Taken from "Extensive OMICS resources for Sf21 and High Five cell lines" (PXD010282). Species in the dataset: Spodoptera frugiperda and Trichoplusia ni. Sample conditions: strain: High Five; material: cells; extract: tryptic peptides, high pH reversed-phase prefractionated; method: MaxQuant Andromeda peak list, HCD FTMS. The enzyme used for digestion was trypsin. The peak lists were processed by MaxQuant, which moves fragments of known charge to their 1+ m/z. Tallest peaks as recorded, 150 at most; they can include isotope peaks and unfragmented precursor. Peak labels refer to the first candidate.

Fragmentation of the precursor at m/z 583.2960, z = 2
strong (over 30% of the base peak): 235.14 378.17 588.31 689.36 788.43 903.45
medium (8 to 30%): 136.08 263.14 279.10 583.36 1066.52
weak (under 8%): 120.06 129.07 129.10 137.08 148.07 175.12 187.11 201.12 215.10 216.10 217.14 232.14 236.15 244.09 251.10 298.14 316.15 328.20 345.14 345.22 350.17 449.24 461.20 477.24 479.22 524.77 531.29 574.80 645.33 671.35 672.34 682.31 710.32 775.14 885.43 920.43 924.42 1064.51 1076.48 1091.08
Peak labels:
y1 +R	175.12
y2 +G	232.14
y3 +L	345.22
y5 +GE	531.29
y6 +G	588.31
y7 +T	689.36
y8 +V	788.43
y9 +D	903.45
y10 +Y	1066.52
b2 +VY	263.14
b3 +D	378.17
b4 +V	477.24
y3-NH3	328.20
y7-H2O	671.35
y7-NH3	672.34
a2	235.14
a3	350.17
a4	449.24
internal-DV-CO	187.11
internal-VT	201.12
internal-DV	215.10
internal-TGG	216.10
internal-GGE	244.09
internal-YD-CO	251.10
internal-YD	279.10
internal-DVT-H2O	298.14
internal-DVT	316.15
internal-TGGE	345.14
internal-YDVT	479.22
Y immonium	136.08
Y immonium M+1	137.08
a2 M+1	236.15
Putative IDs: {"VYDVTGGELGR": 0.99}
Theoretical neutral mass: 1164.5775 Da; Precursor mass error: -0.0 ppm; Matched intensity: 92%; Source protein: EARP and GARP complex-interacting protein 1-like (LOC113494308, A0A7E5VJC1); Location: 165-175; Stretches of unproven order: G7-E8